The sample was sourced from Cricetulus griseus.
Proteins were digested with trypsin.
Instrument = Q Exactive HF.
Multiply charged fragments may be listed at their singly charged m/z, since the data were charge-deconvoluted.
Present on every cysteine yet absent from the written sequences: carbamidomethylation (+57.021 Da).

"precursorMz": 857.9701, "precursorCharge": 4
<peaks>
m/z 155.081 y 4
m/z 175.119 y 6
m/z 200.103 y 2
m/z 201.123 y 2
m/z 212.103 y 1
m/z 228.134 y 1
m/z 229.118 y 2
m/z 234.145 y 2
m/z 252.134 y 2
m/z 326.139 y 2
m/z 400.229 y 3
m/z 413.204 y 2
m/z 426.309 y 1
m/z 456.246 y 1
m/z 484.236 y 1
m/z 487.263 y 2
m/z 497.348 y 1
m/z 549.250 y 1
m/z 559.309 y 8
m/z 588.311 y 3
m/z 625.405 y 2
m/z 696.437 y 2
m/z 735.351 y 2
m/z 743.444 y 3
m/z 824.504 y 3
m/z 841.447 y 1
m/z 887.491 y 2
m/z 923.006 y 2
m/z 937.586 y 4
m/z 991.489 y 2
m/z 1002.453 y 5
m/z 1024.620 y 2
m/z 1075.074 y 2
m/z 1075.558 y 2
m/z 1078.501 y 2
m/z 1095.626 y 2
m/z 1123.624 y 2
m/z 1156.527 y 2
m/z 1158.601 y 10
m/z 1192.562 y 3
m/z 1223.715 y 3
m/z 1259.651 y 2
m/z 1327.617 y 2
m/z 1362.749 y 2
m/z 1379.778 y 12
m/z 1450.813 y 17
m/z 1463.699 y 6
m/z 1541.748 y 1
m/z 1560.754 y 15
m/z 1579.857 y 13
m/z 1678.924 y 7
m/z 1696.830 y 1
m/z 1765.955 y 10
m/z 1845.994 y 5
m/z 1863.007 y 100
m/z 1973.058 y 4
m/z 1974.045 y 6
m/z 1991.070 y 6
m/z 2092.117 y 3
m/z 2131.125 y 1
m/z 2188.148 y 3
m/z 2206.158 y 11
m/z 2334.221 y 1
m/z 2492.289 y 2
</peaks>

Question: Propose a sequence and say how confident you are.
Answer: KILAAQAQLSAQGGTQPSVEAPAAPRPTATQLTR [99%]

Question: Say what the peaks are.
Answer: 175.119 [y1], 200.103 [int. AQ], 201.123 [int. LS], 229.118 [int. VE], 413.204 [int. PSVE], 426.309 [b4], 497.348 [b5], 625.405 [b6], 696.437 [b7], 824.504 [b8], 887.491 [y8], 923.006 [y18-H2O++], 937.586 [b9], 1024.620 [b10], 1075.074 [y21++], 1123.624 [y10-NH3], 1158.601 [y23-H2O++], 1223.715 [b12], 1362.749 [y13-NH3], 1379.778 [y13], 1450.813 [y14], 1579.857 [y15], 1678.924 [y16], 1765.955 [y17], 1845.994 [y18-NH3], 1863.007 [y18], 1973.058 [y19-H2O], 1974.045 [y19-NH3], 1991.070 [y19], 2092.117 [y20], 2131.125 [y21-H2O], 2188.148 [y22-H2O], 2206.158 [y22], 2334.221 [y23], 2492.289 [y25]